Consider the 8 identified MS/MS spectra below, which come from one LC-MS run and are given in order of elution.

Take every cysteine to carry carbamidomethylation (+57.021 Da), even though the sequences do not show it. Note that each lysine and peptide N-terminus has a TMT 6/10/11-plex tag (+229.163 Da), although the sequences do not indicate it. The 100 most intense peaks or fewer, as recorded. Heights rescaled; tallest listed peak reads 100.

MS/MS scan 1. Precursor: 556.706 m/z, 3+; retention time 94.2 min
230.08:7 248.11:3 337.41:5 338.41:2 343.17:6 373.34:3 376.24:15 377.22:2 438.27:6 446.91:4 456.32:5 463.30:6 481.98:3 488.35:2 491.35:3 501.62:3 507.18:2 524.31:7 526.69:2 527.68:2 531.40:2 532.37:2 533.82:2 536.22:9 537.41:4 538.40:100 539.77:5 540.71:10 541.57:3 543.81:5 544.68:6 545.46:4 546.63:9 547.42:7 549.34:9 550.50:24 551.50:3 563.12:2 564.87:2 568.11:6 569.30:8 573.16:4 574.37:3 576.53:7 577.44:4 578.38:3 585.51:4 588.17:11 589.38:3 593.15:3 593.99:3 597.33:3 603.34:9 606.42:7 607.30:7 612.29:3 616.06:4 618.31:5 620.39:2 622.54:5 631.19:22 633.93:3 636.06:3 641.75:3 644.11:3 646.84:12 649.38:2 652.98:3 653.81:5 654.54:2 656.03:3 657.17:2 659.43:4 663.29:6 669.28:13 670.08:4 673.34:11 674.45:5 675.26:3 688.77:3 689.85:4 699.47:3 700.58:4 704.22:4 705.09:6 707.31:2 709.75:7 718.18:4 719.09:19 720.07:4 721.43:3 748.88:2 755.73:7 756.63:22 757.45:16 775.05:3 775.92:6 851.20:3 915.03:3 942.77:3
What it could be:
1. LLLPGKPDK (prob. 99%)
Modifications: only the fixed ones
Share of listed intensity explained: 15%
Stretches of unproven order: P4-K6, P7-D8
Fragment ions: y6++ at 550.50 | y1 at 376.24 | b8++ at 646.84 | y3 at 588.17 | b6++ at 540.71 | b3 at 569.30 | b1 at 343.17 | b2 at 456.32 | y1 isotope at 377.22

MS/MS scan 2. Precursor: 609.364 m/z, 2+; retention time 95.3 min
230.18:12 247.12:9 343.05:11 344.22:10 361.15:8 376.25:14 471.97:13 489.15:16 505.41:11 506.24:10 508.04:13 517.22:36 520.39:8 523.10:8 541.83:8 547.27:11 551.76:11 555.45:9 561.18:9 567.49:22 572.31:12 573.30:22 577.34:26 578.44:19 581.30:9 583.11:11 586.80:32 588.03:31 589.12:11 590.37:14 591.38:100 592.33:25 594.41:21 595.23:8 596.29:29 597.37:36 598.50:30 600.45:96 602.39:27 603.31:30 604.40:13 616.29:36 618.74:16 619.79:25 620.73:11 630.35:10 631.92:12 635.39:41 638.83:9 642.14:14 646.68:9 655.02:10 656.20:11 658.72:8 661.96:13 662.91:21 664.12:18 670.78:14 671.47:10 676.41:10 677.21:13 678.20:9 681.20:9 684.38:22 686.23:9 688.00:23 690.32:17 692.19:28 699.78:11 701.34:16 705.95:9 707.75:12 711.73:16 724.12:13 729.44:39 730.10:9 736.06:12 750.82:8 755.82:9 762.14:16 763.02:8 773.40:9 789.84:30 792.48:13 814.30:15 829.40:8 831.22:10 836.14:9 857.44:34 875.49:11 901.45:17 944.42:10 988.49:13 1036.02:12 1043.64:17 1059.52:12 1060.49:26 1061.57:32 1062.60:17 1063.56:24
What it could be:
1. SSLVIQWR (prob. 99%)
Modifications: only the fixed ones
Share of listed intensity explained: 19%
Stretches of unproven order: S2-L3, W7-R8
Fragment ions: parent-H2O++ at 600.45 | b5 at 729.44 | b3 at 517.22 | b4 at 616.29 | b6 at 857.44 | y4 at 602.39 | y7 at 901.45 | y5 at 701.34 | y3 at 489.15 | a2 at 376.25 | y2 at 361.15

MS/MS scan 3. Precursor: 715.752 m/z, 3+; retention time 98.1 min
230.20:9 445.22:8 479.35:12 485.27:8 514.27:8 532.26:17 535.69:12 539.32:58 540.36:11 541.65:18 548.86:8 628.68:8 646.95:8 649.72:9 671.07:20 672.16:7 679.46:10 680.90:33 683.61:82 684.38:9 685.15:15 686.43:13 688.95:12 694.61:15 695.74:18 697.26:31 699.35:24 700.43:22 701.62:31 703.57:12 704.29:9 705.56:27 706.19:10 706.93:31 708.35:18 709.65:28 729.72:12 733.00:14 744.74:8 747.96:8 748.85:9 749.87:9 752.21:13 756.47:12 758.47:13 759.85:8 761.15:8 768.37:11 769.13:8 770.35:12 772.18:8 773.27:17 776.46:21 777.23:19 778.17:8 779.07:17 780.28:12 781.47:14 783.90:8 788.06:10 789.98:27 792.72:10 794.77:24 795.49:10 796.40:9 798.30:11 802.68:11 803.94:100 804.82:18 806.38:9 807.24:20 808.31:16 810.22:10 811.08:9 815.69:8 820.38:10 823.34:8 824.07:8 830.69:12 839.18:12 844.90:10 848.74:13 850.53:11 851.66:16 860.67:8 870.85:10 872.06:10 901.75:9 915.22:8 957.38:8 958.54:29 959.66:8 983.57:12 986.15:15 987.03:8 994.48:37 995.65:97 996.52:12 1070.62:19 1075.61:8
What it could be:
1. SGASPFLSVSSKPPIGR (prob. 99%)
Modifications: only the fixed ones
Share of listed intensity explained: 18%
Stretches of unproven order: G2-A3, P5-F6, S8-V9, S11-K12, P13-G16
Fragment ions: b12++ at 803.94 | y5 at 539.32 | b6 at 776.46 | y8 at 1070.62 | b4 at 532.26 | b16++ at 986.15 | y7 at 983.57 | y5 isotope at 540.36 | b3 at 445.22 | b9 at 1075.61 | y16++ at 915.22 | b4-H2O at 514.27 | y10++ at 628.68

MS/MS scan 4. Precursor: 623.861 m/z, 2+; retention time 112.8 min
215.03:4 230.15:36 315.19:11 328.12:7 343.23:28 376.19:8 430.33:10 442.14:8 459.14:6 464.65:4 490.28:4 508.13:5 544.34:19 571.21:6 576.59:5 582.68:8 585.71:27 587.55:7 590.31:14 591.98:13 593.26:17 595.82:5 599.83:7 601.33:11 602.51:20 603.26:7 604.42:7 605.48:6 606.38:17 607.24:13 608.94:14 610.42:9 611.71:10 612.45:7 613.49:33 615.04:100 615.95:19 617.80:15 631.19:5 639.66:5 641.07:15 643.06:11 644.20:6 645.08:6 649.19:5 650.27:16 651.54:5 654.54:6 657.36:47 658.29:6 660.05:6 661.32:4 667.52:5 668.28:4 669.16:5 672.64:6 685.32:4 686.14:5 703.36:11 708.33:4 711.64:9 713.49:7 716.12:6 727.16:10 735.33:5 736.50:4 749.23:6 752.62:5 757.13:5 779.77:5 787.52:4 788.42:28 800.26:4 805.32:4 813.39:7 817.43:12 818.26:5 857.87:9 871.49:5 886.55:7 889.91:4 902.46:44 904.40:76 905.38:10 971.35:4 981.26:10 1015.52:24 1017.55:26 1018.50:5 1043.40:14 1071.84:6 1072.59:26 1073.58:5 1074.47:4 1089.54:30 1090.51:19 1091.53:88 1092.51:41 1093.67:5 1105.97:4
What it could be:
1. LSNLMNLGR (prob. 99%)
Modifications: only the fixed ones
Share of listed intensity explained: 40%
Stretches of unproven order: none
Fragment ions: parent-H2O++ at 615.04 | y8 at 904.40 | b4 at 657.36 | b6 at 902.46 | y4++ at 230.15 | b1 at 343.23 | b5 at 788.42 | b8 at 1072.59 | b7 at 1015.52 | b3 at 544.34 | y5 at 590.31 | y7 at 817.43 | a1 at 315.19 | y6 at 703.36 | b2 at 430.33 | y8 isotope at 905.38 | y3-NH3 at 328.12 | b4 isotope at 658.29 | y4 at 459.14 | b8 isotope at 1073.58 | y7 isotope at 818.26 | y6-H2O at 685.32

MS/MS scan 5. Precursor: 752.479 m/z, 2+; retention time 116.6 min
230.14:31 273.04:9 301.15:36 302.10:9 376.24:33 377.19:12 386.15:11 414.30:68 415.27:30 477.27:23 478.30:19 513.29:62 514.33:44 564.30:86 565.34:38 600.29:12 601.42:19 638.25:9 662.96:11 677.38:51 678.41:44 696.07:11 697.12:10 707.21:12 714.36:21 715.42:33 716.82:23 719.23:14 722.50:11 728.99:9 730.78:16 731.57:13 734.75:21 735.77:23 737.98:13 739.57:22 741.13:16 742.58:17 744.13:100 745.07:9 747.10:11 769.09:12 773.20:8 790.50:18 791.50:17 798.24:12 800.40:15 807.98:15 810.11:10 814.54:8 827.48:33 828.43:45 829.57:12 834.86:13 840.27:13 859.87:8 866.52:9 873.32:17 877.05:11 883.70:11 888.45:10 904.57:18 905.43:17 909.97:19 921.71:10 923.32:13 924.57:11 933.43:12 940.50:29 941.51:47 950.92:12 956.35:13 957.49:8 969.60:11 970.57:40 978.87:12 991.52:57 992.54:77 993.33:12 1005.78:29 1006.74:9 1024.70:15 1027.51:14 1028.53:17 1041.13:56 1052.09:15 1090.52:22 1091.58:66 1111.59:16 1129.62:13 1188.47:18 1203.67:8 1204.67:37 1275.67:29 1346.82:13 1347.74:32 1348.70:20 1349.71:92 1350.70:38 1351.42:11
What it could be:
1. ALVSNLISTK (prob. 99%)
Modifications: only the fixed ones
Share of listed intensity explained: 28%
Stretches of unproven order: none
Fragment ions: y3 at 564.30 | b2 at 414.30 | b3 at 513.29 | y7 at 991.52 | y4 at 677.38 | y3 isotope at 565.34 | b1 at 301.15 | y1 at 376.24 | b6 at 827.48 | b7 at 940.50 | y2 at 477.27 | y8 at 1090.52 | b5 at 714.36 | y6 at 904.57 | y5 at 790.50 | b9-NH3 at 1111.59 | b8 at 1027.51 | b4 at 600.29 | a2 at 386.15 | y9 at 1203.67

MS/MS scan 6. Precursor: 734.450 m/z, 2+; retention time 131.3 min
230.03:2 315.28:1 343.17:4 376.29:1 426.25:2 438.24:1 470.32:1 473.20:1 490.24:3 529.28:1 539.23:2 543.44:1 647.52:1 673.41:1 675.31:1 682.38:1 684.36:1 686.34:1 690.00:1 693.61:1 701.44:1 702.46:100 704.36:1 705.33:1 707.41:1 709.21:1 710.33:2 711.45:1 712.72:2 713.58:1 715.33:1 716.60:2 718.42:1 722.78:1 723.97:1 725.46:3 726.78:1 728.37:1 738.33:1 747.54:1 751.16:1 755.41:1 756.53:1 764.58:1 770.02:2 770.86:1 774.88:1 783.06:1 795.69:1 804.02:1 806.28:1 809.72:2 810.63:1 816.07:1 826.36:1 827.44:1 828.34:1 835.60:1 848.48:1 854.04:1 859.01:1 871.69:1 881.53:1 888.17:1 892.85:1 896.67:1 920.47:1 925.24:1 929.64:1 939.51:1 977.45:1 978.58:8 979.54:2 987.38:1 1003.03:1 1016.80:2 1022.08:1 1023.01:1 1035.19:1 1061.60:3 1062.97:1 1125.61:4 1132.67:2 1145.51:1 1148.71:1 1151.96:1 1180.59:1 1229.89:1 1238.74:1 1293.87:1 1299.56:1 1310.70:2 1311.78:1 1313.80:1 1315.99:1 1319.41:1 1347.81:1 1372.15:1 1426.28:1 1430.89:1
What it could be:
1. IM[Oxidation]PPALALQLR (prob. 90%)
Modifications: oxidation on M2
Share of listed intensity explained: 11%
Stretches of unproven order: P3-R11
Fragment ions: y9 at 978.58 | y10 at 1125.61 | b1 at 343.17 | b2 at 490.24 | parent-H2O++ at 725.46 | y9 isotope at 979.54

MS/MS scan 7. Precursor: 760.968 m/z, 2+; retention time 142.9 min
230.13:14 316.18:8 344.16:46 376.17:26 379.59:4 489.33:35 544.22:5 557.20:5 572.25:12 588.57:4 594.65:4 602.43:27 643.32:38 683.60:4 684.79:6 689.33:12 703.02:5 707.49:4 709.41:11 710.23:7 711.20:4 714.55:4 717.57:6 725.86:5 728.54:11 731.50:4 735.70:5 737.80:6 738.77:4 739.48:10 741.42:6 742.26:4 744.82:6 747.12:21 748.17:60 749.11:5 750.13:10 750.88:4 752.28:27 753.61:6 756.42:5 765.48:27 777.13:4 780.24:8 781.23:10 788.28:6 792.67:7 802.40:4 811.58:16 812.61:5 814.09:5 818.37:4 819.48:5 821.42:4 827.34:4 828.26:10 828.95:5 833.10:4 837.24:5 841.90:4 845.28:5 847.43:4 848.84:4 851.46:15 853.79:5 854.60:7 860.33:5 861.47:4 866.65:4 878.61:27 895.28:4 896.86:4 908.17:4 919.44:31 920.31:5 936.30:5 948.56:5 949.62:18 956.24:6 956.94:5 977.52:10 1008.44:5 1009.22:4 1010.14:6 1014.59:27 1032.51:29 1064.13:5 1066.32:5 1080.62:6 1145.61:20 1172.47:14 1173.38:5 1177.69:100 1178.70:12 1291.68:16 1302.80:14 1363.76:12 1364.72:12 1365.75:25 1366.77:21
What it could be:
1. NPMALYILK (prob. 99%)
Modifications: only the fixed ones
Share of listed intensity explained: 44%
Stretches of unproven order: none
Fragment ions: y8 at 1177.69 | b1 at 344.16 | b4 at 643.32 | y2 at 489.33 | b6 at 919.44 | b7 at 1032.51 | y4 at 765.48 | b7-H2O at 1014.59 | y3 at 602.43 | y5 at 878.61 | y1 at 376.17 | b8 at 1145.61 | y6 at 949.62 | b3 at 572.25 | y8 isotope at 1178.70 | a1 at 316.18 | y7 at 1080.62 | b6 isotope at 920.31 | b5 at 756.42 | a3 at 544.22

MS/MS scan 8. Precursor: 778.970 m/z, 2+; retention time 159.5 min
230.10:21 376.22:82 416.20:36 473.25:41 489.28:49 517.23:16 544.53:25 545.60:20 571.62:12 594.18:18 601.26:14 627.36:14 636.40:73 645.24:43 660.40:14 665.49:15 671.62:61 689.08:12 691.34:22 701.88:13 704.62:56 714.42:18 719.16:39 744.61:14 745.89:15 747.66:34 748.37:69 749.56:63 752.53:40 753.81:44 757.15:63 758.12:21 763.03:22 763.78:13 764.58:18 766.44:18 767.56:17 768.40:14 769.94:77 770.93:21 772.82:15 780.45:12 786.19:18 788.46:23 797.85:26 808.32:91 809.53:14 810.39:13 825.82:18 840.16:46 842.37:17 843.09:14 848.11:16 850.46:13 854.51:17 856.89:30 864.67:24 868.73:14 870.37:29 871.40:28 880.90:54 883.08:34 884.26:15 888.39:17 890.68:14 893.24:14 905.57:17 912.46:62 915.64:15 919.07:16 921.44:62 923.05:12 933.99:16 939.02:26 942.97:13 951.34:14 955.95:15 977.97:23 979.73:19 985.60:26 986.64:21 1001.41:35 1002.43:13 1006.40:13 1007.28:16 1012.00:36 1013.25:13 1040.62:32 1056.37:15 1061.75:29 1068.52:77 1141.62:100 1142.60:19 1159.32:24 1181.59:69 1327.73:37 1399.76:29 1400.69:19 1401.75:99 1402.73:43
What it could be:
1. WTQYLFIK (prob. 99%)
Modifications: only the fixed ones
Share of listed intensity explained: 30%
Stretches of unproven order: none
Fragment ions: y7 at 1141.62 | b4 at 808.32 | y1 at 376.22 | parent-H2O++ at 769.94 | b6 at 1068.52 | y3 at 636.40 | b7 at 1181.59 | y5 at 912.46 | b5 at 921.44 | y2 or a2 at 489.28 | b3 at 645.24 | b1 at 416.20 | y6 at 1040.62 | y7 isotope at 1142.60 | b2 at 517.23 | b3-H2O at 627.36

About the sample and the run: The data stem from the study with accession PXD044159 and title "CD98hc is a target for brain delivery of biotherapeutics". The sample was obtained from Homo sapiens. Digested with trypsin. Peptides were fragmented with CID and the spectra were recorded on Orbitrap Fusion. MS2 resolution: low (0.5 m/z tolerance).